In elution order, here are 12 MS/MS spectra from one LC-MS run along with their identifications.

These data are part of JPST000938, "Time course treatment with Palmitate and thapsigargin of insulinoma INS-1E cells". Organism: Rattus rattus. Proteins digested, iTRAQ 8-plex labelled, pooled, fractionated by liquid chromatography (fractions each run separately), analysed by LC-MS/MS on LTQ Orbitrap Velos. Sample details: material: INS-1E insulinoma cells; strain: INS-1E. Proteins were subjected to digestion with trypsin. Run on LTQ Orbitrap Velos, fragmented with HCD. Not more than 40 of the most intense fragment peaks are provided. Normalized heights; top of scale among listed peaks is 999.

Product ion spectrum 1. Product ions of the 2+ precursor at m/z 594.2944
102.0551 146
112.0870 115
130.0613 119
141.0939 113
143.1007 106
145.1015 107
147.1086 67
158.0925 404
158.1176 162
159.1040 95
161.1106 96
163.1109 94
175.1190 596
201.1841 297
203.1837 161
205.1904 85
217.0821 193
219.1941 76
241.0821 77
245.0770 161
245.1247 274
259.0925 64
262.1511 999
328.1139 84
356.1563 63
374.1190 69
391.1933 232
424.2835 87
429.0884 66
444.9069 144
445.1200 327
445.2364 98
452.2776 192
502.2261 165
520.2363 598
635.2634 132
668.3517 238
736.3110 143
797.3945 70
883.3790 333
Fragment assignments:
175.12,y1 +R
262.15,y2 +S
391.19,y3 +E
520.24,y4 +E
635.26,y5 +D
736.31,y6 +T
452.28,b1 +(+304.21)-F
668.35,b3 +TD
797.39,b4 +E
158.09,y1-NH3
245.12,y2-NH3
502.23,y4-H2O
424.28,a1
217.08,internal TD
241.08,internal EE-H2O
245.08,internal DE
259.09,internal EE
374.12,internal DEE
102.06,Imm-E
112.09,Imm-R-NH3
Best match: (+304.21)-FTDEESR
Confidence: firm
Other candidates: none close
Backbone bonds with an ion: 6 of 6
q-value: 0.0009

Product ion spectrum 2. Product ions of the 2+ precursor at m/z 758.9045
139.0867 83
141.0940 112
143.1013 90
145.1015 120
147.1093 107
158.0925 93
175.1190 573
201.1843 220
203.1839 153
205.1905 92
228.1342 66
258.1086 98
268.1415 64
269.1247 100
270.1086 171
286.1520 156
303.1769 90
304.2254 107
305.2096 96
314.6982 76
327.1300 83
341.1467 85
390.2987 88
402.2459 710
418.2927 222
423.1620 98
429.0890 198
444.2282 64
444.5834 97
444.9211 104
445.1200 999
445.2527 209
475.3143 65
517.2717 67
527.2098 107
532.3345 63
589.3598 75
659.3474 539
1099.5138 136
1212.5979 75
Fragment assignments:
175.12,y1 +R
303.18,y2 +Q
402.25,y3 +V
517.27,y4 +D
659.35,y6 +AA
1099.51,y12
418.29,b1 +(+304.21)-I
475.31,b2 +G
532.33,b3 +G
589.36,b4 +G
158.09,y1-NH3
286.15,y2-NH3
390.30,a1
228.13,internal VQ
258.11,internal DAA
269.12,internal GGGP
270.11,internal PGD
327.13,internal GPGD
341.15,internal PGDA
527.21,internal PGDAAD
305.21,whole tag
Best match: (+304.21)-IGGGPGDAADVQR
Confidence: firm
Other candidates: none close
Backbone bonds with an ion: 9 of 12
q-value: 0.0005
From protein: Ribosomal protein S6 kinase (Rps6kb2, A6HYU9)
Position in protein: 312-324

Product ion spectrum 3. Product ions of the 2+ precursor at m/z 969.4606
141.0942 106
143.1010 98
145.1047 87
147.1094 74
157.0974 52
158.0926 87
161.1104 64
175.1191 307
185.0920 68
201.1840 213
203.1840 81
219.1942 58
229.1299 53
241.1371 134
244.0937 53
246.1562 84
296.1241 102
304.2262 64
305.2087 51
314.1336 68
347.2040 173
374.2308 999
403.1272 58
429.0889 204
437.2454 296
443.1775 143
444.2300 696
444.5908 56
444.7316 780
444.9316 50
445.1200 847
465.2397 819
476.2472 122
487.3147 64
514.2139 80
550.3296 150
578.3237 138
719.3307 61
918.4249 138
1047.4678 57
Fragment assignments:
175.12,y1 +R
246.16,y2 +A
347.20,y3 +T
476.25,y4 +E
719.33,y6 +NE
918.42,y8 +AQ
1047.47,y9 +E
465.24,b1 +(+304.21)-C(+57.02)
578.32,b2 +L
158.09,y1-NH3
229.13,y2-NH3
437.25,a1
550.33,a2
296.12,internal PSE-H2O
314.13,internal PSE
443.18,internal PSEE
514.21,internal PSEEA
305.21,whole tag
Best match: (+304.21)-C(+57.02)LPSEEAQNEETAR
Confidence: firm
Other candidates: none close
Backbone bonds with an ion: 9 of 13
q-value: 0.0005
From protein: WW domain-containing oxidoreductase (AABR07043897.1, A0ABK0LQK5)
Position in protein: 382-395

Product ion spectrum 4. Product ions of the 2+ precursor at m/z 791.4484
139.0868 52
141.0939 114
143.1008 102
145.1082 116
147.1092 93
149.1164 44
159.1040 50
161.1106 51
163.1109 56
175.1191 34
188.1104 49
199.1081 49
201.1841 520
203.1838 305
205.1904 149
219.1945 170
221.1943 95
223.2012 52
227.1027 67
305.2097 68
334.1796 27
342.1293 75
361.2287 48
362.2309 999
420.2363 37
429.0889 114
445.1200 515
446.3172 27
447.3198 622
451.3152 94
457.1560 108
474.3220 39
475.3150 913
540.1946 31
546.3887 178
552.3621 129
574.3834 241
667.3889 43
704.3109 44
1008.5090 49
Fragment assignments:
451.32,y1 +K(+304.21)
552.36,y2 +T
667.39,y3 +D
1008.51,y6 +PED
362.23,b1 +(+304.21)-G
475.32,b2 +L
574.38,b3 +V
447.32,a2
546.39,a3
199.11,internal PE-CO
227.10,internal PE
342.13,internal PED
457.16,internal PEDD
305.21,whole tag
Best match: (+304.21)-GLVPEDDTK(+304.21)
Confidence: firm
Other candidates: none close
Backbone bonds with an ion: 6 of 8
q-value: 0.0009
From protein: Splicing factor 3A subunit 1 (Sf3a1, D3ZQM0)
Position in protein: 532-540

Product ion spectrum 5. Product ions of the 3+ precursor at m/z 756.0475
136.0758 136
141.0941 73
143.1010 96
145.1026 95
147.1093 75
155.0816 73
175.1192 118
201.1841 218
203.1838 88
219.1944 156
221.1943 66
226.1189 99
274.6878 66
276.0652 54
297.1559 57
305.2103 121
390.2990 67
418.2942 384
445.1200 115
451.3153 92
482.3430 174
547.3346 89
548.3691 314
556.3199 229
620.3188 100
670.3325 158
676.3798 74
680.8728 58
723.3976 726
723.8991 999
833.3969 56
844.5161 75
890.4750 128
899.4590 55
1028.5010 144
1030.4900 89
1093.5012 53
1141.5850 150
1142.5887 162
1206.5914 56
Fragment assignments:
451.32,y1 +K(+304.21)
548.37,y2 +P
274.69,y2++
844.52,y6
670.33,b3 +(+304.21)-SYD
833.40,b4 +Y
136.08,Imm-Y
305.21,whole tag
Best match: (+304.21)-SYDYQSVC(+57.02)DPGAAPK(+304.21)
Confidence: good
Other candidates: none close
Backbone bonds with an ion: 5 of 14
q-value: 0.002
From protein: Voltage-dependent calcium channel subunit alpha-2/delta-1 (Cacna2d1, P54290)
Position in protein: 885-899

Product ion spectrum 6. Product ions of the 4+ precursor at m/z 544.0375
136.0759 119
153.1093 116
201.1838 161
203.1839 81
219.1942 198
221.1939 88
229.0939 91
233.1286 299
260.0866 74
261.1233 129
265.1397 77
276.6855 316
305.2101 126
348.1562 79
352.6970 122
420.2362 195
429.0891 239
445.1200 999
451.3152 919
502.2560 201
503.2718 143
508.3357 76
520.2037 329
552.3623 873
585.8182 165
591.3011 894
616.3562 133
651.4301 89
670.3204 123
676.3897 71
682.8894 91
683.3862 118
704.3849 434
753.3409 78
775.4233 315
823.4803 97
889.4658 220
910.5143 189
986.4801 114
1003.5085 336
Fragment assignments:
451.32,y1 +K(+304.21)
552.36,y2 +T
276.69,y2++
651.43,y3 +V
823.48,y5 +GD
910.51,y6 +S
585.82,y8++ +PY
420.24,b1 +(+304.21)-D
591.30,b3 +GN
704.38,b4 +L
775.42,b5 +A
889.47,b6 +N
1003.51,b7 +N
986.48,b7-NH3
676.39,a4
229.09,internal NN
233.13,internal PY-CO
260.09,internal SGD
261.12,internal PY
348.16,internal PYS
520.20,internal PYSGD
136.08,Imm-Y
305.21,whole tag
Best match: (+304.21)-DGNLANNPYSGDVTK(+304.21)
Confidence: firm
Other candidates: none close
Backbone bonds with an ion: 11 of 14
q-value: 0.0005
From protein: Ubiquitin-associated protein 2 (Ubap2, A0A0G2JYI7)
Position in protein: 883-897

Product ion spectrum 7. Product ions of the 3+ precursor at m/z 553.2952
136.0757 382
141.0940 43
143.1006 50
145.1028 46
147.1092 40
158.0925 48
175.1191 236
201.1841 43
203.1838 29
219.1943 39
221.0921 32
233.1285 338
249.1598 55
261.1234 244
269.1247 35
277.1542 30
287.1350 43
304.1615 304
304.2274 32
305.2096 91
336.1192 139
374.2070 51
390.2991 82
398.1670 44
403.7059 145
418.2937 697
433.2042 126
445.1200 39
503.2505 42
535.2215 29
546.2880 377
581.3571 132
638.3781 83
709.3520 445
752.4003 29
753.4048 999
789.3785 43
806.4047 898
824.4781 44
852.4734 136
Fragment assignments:
175.12,y1 +R
304.16,y2 +E
433.20,y3 +E
546.29,y4 +I
709.35,y5 +Y
806.40,y6 +P
403.71,y6++
418.29,b1 +(+304.21)-L
581.36,b2 +Y
638.38,b3 +G
753.40,b4 +D
852.47,b5 +V
158.09,y1-NH3
287.14,y2-NH3
789.38,y6-NH3
390.30,a1
824.48,a5
221.09,internal YG
233.13,internal PY-CO
249.16,internal YI-CO
261.12,internal PY
277.15,internal YI
336.12,internal YGD
374.21,internal PYI
503.25,internal PYIE
136.08,Imm-Y
305.21,whole tag
Best match: (+304.21)-LYGDVPYIEER
Confidence: firm
Other candidates: none close
Backbone bonds with an ion: 10 of 10
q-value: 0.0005
From protein: CTP synthase 2 (Ctps2, Q5U2N0)
Position in protein: 467-477

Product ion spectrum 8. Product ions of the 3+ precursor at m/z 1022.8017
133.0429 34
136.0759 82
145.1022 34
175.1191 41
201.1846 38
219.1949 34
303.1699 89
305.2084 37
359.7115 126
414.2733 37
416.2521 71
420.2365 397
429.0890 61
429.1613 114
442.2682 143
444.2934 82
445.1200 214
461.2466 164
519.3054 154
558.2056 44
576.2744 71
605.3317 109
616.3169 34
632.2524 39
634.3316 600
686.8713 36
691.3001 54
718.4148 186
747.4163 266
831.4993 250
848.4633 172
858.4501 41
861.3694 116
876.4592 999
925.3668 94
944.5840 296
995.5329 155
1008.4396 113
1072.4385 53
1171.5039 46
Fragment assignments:
175.12,y1 +R
461.25,y4 +GQT
576.27,y5 +D
691.30,y6 +D
925.37,y8 +SM(+15.99)
1072.44,y9 +F
442.27,b1 +(+304.21)-H
605.33,b2 +Y
303.17,b2++
718.41,b3 +L
359.71,b3++
831.50,b4 +I
416.25,b4++
944.58,b5 +L
686.87,b9++
861.37,y8-CH4SO
1008.44,y9-CH4SO
1171.50,y10-CH4SO
414.27,a1
429.16,internal PSED
558.21,internal PSEDE
133.04,Imm-C(cam)
136.08,Imm-Y
305.21,whole tag
Best match: (+304.21)-HYLILPSEDEGC(+57.02)LYFSM(+15.99)DDGQTR
Confidence: good
Other candidates: none close
Backbone bonds with an ion: 12 of 22
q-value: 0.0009
From protein: Growth factor receptor-bound protein 7 (Grb7, Q9QZC5)
Position in protein: 482-504

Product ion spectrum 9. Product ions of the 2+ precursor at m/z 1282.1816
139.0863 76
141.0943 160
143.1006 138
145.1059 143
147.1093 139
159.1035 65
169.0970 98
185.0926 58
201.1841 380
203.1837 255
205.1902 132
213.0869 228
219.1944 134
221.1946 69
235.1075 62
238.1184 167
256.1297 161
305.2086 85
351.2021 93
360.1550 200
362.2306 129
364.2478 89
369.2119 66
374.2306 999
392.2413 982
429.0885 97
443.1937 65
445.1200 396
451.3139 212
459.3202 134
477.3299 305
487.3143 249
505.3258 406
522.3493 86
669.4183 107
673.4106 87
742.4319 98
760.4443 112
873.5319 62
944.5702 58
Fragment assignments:
451.31,y1 +K(+304.21)
522.35,y2 +A
669.42,y3 +F
392.24,b1 +(+304.21)-S
505.33,b2 +L
673.41,b4 +PA
760.44,b5 +S
873.53,b6 +L
944.57,b7 +A
487.31,b2-H2O
742.43,b5-H2O
364.25,a1
477.33,a2
238.12,internal PAS-H2O
256.13,internal PAS
360.16,internal PDF
369.21,internal LPAS
305.21,whole tag
Best match: (+304.21)-SLPASLAEPDFVM(+15.99)TDFAK(+304.21)
Confidence: firm
Other candidates: none close
Backbone bonds with an ion: 9 of 17
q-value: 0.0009
From protein: Ubiquitin-like modifier-activating enzyme 1 (Uba1, Q5U300)
Position in protein: 305-322

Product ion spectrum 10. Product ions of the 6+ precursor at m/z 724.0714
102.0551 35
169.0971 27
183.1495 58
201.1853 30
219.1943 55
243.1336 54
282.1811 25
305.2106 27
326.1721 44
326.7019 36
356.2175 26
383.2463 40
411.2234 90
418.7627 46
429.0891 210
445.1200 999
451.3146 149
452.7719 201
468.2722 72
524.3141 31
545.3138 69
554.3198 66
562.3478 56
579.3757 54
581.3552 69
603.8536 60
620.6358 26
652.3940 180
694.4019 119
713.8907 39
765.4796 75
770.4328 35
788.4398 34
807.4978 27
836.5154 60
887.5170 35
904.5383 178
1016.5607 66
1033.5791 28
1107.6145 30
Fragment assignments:
451.31,y1 +K(+304.21)
579.38,y2 +Q
694.40,y3 +D
904.54,y5 +PI
452.77,y5++
1033.58,y6 +E
468.27,b1 +(+304.21)-Y
581.36,b2 +I
652.39,b3 +A
765.48,b4 +I
836.52,b5 +A
562.35,y2-NH3
887.52,y5-NH3
1016.56,y6-NH3
282.18,internal PAL
326.17,internal VEP
356.22,internal LEL
411.22,internal EPAL
524.31,internal PALEL
788.44,internal EPEK(+304.21)
102.06,Imm-E
305.21,whole tag
Best match: (+304.21)-YIAIASTTVETAEPEK(+304.21)EVEPALELLEPIDQK(+304.21)
Confidence: good
Other candidates: none close
Backbone bonds with an ion: 10 of 30
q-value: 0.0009
From protein: Rab GDP dissociation inhibitor alpha (Gdi1, P50398)
Position in protein: 349-379

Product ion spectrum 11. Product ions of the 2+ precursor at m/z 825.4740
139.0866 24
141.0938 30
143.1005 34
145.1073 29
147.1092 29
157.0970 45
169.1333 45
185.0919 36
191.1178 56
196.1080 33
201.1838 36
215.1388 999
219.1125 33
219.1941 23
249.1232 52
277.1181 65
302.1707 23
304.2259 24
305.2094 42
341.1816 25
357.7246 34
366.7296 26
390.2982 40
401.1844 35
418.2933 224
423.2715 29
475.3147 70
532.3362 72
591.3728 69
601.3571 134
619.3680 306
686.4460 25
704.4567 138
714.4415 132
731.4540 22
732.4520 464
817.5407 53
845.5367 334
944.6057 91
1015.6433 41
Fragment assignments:
215.14,y2 +PV
302.17,y3 +S
418.29,b1 +(+304.21)-L
475.31,b2 +G
532.34,b3 +G
619.37,b4 +S
732.45,b5 +L
845.54,b6 +I
944.61,b7 +V
1015.64,b8 +A
341.18,y4-H2O
601.36,b4-H2O
714.44,b5-H2O
390.30,a1
591.37,a4
704.46,a5
817.54,a6
157.10,internal SP-CO
185.09,internal SP
191.12,internal AF-CO
219.11,internal AF
249.12,internal FE-CO
277.12,internal FE
305.21,whole tag
Best match: (+304.21)-LGGSLIVAFEGSPV
Confidence: firm
Other candidates: none close
Backbone bonds with an ion: 10 of 13
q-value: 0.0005

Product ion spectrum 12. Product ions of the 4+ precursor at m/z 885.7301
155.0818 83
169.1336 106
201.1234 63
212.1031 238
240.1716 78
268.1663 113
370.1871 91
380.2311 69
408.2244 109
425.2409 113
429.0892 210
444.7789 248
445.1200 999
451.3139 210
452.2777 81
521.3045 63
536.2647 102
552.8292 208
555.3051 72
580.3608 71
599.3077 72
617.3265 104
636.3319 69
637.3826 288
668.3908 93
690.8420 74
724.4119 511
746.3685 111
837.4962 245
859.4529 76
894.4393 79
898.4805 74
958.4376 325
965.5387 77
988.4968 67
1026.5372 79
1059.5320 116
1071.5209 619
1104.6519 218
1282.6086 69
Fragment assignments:
451.31,y1 +K(+304.21)
580.36,y2 +E
637.38,y3 +G
724.41,y4 +S
837.50,y5 +L
1104.65,y8 +PGI
552.83,y8++
452.28,b1 +(+304.21)-F
599.31,b2 +M(+15.99)
958.44,b5 +C(+57.02)AQ
1071.52,b6 +L
1282.61,b8 +PN
894.44,b5-CH4SO
155.08,internal PG
201.12,internal SI
212.10,internal PN
268.17,internal PGI
408.22,internal PNPV
425.24,internal PVLD
521.30,internal PNPVL
636.33,internal PNPVLD
Best match: (+304.21)-FM(+15.99)C(+57.02)AQLPNPVLDSISIIDTPGILSGEK(+304.21)
Confidence: good
Other candidates: none close
Backbone bonds with an ion: 11 of 26
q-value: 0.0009
From protein: EH domain-containing protein 1 (Ehd1, Q641Z6)
Position in protein: 136-162